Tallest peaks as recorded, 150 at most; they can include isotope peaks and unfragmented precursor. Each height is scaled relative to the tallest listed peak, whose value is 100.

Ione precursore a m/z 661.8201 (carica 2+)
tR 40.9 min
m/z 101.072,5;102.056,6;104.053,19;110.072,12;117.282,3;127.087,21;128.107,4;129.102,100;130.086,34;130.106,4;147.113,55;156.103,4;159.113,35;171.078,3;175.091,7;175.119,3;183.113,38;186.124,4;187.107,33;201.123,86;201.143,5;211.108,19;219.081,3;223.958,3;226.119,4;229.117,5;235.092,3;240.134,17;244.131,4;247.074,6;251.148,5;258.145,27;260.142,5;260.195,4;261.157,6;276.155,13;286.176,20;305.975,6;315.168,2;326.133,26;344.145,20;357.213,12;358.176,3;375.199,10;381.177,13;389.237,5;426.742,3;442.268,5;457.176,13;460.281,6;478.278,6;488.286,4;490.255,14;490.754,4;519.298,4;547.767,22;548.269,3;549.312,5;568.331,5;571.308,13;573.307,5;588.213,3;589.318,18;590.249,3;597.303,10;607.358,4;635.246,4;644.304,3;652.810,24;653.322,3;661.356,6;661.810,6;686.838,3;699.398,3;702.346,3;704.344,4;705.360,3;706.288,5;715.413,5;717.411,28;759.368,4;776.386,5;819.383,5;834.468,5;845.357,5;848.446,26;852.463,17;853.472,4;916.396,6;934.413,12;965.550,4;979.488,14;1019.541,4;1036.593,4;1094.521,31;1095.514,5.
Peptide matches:
1. EVDMMKEALEK (99%)
Chemical formula: C55H95N13O20S2
Mass error: -0.1 ppm
Cleavages seen: 10 of 10
Source protein: N(G),N(G)-dimethylarginine dimethylaminohydrolase 1 (DDAH1, O94760)
Position in protein: 101-111
Species: Homo sapiens
Fragment annotation: 147.11 (y(1)), 276.16 (y(2)), 389.24 (y(3)), 460.28 (y(4)), 589.32 (y(5)), 717.41 (y(6)), 848.45 (y(7)), 979.49 (y(8)), 490.26 (y(8)++), 1094.52 (y(9)), 547.77 (y(9)++), 597.30 (y(10)++), 229.12 (b(2)), 344.15 (b(3)), 934.41 (b(8)), 129.10 (y(1)-H2O), 130.09 (y(1)-NH3), 258.15 (y(2)-H2O), 442.27 (y(4)-H2O), 571.31 (y(5)-H2O), 699.40 (y(6)-H2O), 211.11 (b(2)-H2O), 326.13 (b(3)-H2O), 457.18 (b(4)-H2O), 588.21 (b(5)-H2O), 845.36 (b(7)-H2O), 916.40 (b(8)-H2O), 102.06 (a(1)), 201.12 (a(2)), 652.81 (precursor-H2O++), 219.08 (int. DM-CO), 247.07 (int. DM), 260.14 (int. MK), 104.05 (imm. M), 130.11 (y(1)-H2O 13C), 490.75 (y(8)++ 13C), 548.27 (y(9)++ 13C)

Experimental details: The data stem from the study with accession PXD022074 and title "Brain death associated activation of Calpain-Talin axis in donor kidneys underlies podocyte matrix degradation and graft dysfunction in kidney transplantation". The sample originates from Homo sapiens. Recorded for this sample: run type: fraction series; material: kidney cortex biopsy, pooled; fraction: gel slice 16. The enzyme used for digestion was trypsin. For these measurements the instrument was Q Exactive HF.